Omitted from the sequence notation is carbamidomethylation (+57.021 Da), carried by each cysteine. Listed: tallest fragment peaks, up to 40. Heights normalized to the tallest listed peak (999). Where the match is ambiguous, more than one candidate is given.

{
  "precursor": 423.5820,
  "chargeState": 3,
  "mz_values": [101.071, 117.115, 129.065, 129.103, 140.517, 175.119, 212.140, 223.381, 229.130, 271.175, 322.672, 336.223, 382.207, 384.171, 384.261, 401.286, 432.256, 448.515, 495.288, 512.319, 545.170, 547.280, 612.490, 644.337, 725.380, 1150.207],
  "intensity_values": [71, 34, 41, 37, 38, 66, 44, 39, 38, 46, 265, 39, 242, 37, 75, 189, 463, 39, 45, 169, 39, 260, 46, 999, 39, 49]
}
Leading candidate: KAALQIPDSVAR, probability 0.99
Formula: C55H97N17O17; Error: -0.5 ppm; Cleavages seen: 7 of 11; Protein: Luciferase-like monooxygenase family protein (NVIE_015060, A0A060HKE5); Position in protein: 293-304; Taxon: Nitrososphaera viennensis; Observed mass: 1267.724 Da; Order not fixed by the main ion series: K1-A3, S9-A11
Peak identities: 101.071 (imm(Q)) | 175.119 (y1) | 229.130 (y2-NH3) | 271.175 (b3) | 322.672 (y6 2+) | 384.261 (b4) | 432.256 (y4) | 495.288 (b5-NH3) | 512.319 (b5) | 547.280 (y5) | 644.337 (y6)

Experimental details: The sample is from Nitrososphaera viennensis EN76. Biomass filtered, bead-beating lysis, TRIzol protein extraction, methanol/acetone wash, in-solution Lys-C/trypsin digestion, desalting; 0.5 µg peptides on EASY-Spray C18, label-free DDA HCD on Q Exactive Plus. Recorded for this sample: strain: EN76; material: cells; treatment: copper limitation (TETA chelator); time: 13 days; extract: TRIzol protein extract. Proteolytic enzyme: trypsin. Recorded on Q Exactive Plus. Fragment m/z values are singly charged equivalents where a charge could be assigned, and as recorded otherwise.